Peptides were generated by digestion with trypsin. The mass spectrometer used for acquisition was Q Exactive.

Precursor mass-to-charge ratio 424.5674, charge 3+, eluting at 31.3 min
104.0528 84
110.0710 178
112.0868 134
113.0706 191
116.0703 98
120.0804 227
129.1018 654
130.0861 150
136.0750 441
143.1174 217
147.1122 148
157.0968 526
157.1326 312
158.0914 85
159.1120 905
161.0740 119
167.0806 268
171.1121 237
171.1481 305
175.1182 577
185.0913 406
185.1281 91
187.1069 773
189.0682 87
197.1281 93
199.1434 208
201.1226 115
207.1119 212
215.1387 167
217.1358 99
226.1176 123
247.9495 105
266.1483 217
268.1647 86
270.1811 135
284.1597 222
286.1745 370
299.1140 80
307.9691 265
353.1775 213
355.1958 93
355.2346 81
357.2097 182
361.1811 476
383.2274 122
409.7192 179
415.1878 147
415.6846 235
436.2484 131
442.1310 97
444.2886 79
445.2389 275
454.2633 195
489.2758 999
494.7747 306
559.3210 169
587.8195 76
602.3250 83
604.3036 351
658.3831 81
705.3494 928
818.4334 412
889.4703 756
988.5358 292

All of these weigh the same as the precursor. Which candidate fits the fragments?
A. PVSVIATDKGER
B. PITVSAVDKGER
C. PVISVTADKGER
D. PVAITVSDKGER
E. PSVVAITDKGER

E, namely PSVVAITDKGER. The counts of b and y ions that match are 14 for A, 5 for B, 6 for C, 7 for D and 17 for E.

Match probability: 0.99
Fragment assignments: y1 (175.12), y3 (361.18), y4 (489.28), y5 (604.30), y6 (705.35), y6(2+) (353.18), y7 (818.43), y7(2+) (409.72), y8 (889.47), y8(2+) (445.24), y9 (988.54), y9(2+) (494.77), y11(2+) (587.82), b2 (185.09), b3 (284.16), b4 (383.23), b5 (454.26), y1-NH3 (158.09), b2-H2O (167.08), b3-H2O (266.15), a2 (157.10), a4 (355.23), internal VA-CO (143.12), internal AI-CO (157.13), internal SV-CO (159.11), internal VA (171.11), internal VV-CO (171.15), internal AI (185.13), internal SV (187.11), internal IT-H2O (197.13), internal VV (199.14), internal IT (215.14), internal SVV-H2O (268.16), internal VVA (270.18), internal SVV (286.17), internal SVVA (357.21), imm(R-NH3) (112.09)